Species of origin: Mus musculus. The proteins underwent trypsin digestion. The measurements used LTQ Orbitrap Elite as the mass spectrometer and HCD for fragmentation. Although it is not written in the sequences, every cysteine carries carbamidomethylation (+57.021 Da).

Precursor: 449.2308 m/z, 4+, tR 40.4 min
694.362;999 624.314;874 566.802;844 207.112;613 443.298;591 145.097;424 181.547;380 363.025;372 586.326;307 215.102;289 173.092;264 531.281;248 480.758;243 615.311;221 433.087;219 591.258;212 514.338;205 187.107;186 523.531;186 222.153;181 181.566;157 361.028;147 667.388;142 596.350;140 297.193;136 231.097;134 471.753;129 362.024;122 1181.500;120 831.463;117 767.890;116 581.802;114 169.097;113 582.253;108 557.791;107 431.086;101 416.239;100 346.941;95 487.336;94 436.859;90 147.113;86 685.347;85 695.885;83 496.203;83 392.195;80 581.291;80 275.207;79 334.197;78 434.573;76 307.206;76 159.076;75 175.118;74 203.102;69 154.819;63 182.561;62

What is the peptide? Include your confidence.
{"TASFSESRADEVAPAKK": 0.99}

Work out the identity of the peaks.
m/z 147.11: y1 +K
m/z 275.21: y2 +K
m/z 443.30: y4 +PA
m/z 222.15: y4^2
m/z 514.34: y5 +A
m/z 307.21: y6^2 +V
m/z 586.33: y11^2
m/z 694.36: y13^2 +SE
m/z 767.89: y14^2 +F
m/z 173.09: b2 +TA
m/z 1181.50: b11
m/z 591.26: b11^2
m/z 582.25: b11-18^2
m/z 145.10: a2
m/z 297.19: int. PAK

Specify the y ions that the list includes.
y1, y2, y4, y5, y6, y11, y13 and y14.